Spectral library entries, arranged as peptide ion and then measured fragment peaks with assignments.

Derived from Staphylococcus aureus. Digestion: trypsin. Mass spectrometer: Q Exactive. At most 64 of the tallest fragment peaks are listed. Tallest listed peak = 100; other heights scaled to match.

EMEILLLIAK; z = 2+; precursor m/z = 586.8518
122.081 [3]
129.102 [4] (y1-H2O)
147.113 [5] (y1)
161.825 [2]
167.081 [22]
171.281 [2]
185.092 [16]
185.128 [2] (internal-IA)
197.128 [5]
199.180 [9] (internal-IL-CO)
201.124 [2] (y2-NH3)
203.884 [2]
215.084 [8]
215.139 [5] (internal-EI-CO)
215.453 [2]
218.150 [19] (y2)
227.175 [18] (internal-IL)
233.095 [29] (a2)
243.079 [23] (b2-H2O)
243.133 [5] (internal-EI)
259.182 [2]
261.090 [13] (b2)
267.348 [2]
298.212 [3] (internal-LIA)
331.233 [26] (y3)
332.988 [2]
338.207 [5] (internal-EIL-H2O)
338.441 [2]
340.258 [26] (internal-ILL)
344.127 [5]
356.217 [10] (internal-EIL)
372.122 [27] (b3-H2O)
374.174 [2] (internal-MEI)
390.132 [8] (b3)
411.296 [8] (internal-LLIA)
425.349 [4]
439.202 [3]
441.308 [2]
444.318 [33] (y4)
451.291 [5]
453.343 [13] (internal-ILLL)
457.211 [14]
464.130 [3]
469.303 [12] (internal-EILL)
485.206 [19] (b4-H2O)
524.379 [5]
539.215 [2]
554.389 [4]
557.401 [57] (y5)
564.375 [5]
570.292 [2]
582.384 [11]
598.289 [15] (b5-H2O)
600.337 [2]
653.424 [3]
670.485 [100] (y6)
695.472 [4]
711.373 [5] (b6-H2O)
720.503 [3]
783.569 [47] (y7)
894.604 [9] (y8-H2O)
912.611 [47] (y8)
1140.972 [2]
1183.316 [3]
How sure: 0.99

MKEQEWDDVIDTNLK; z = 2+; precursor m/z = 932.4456
129.102 [100] (y1-H2O)
130.086 [10] (y1-NH3)
147.112 [18] (y1)
159.091 [11] (imm. W)
215.120 [11]
240.097 [19] (internal-EQ-H2O)
240.133 [10]
258.108 [13] (internal-EQ)
260.142 [53] (b2)
260.196 [30] (y2)
286.140 [18]
331.123 [11] (internal-DTN)
357.214 [11] (y3-NH3)
369.140 [7] (internal-EQE-H2O)
371.174 [18] (b3-H2O)
374.239 [17] (y3)
387.151 [9] (internal-EQE)
389.184 [48] (b3)
414.197 [14]
458.260 [8] (y4-NH3)
475.287 [85] (y4)
482.206 [7]
500.215 [14] (b4-NH3)
515.241 [8] (internal-KEQE)
517.243 [20] (b4)
557.291 [8]
590.314 [68] (y5)
646.284 [35] (b5)
657.218 [7]
703.398 [51] (y6)
737.825 [7]
786.268 [7]
794.345 [9]
802.467 [39] (y7)
832.361 [17] (b6)
858.410 [8] (y14-NH3 2+)
917.493 [40] (y8)
923.436 [9] (p-H2O 2+)
947.392 [24] (b7)
1032.519 [71] (y9)
1062.415 [20] (b8)
1144.469 [9] (b9-NH3)
1144.585 [7]
1161.483 [23] (b9)
1171.189 [8]
1218.597 [77] (y10)
1257.551 [8] (b10-NH3)
1274.580 [8] (b10)
1275.573 [16]
1329.626 [9] (y11-H2O)
1347.639 [45] (y11)
1389.601 [16] (b11)
1424.755 [16]
1458.676 [16] (y12-NH3)
1475.709 [11] (y12)
1522.635 [8]
1586.728 [9] (y13-H2O)
1587.729 [19]
1604.741 [48] (y13)
1686.764 [8]
1718.756 [9]
1732.840 [38] (y14)
1828.845 [8]
1846.854 [32]
How sure: 0.99

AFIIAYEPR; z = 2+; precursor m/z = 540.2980
120.081 [13] (imm. F)
122.081 [3]
136.075 [1] (imm. Y)
175.119 [4] (y1)
185.128 [1] (internal-IA)
191.117 [26] (a2)
199.180 [9] (internal-II-CO)
207.112 [1] (internal-AY-CO)
219.112 [37] (b2)
227.175 [5] (internal-II)
233.164 [2] (internal-FI-CO)
235.107 [1] (internal-AY)
255.144 [12] (y2-NH3)
261.159 [1] (internal-FI)
272.171 [37] (y2)
287.174 [3]
290.149 [1]
293.112 [1] (internal-YE)
298.212 [2] (internal-IIA)
332.196 [18] (b3)
366.176 [2]
375.239 [1]
401.214 [3] (y3)
403.232 [3]
417.285 [1] (a4)
445.280 [2] (b4)
477.233 [1] (internal-IAYE)
502.273 [1]
516.287 [2]
564.276 [28] (y4)
629.370 [4]
635.313 [98] (y5)
731.372 [1] (y6-NH3)
748.396 [100] (y6)
785.461 [3]
861.480 [39] (y7)
896.494 [1]
How sure: 0.99